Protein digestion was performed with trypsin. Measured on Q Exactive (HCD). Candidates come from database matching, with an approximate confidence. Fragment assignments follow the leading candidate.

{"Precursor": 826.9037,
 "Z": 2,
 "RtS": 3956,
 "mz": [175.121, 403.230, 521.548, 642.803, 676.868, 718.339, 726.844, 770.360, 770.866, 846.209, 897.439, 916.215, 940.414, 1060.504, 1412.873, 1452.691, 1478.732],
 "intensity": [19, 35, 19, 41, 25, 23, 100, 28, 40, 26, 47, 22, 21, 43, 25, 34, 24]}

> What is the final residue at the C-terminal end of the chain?
It is arginine (R).

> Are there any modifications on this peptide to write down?
None to report.

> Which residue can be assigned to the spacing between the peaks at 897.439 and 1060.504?
gap=163.065; residue=tyrosine (Y); residue mass=163.063

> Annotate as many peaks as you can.
y1	175.121
y3	403.230
y10²⁺	642.803
y12-NH3²⁺	718.339
y12²⁺	726.844
y13²⁺	770.360
y13²⁺ iso1	770.866
y7	897.439
y8	1060.504
y12	1452.691

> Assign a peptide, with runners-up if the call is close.
ISPASHYHIEDLDR
Estimated confidence: 0.99

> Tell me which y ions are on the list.
y1, y3, y7, y8, y10, y12 and y13.

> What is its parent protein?
Dihydroxy-acid dehydratase (ilvD, O67009), residues 305 to 318.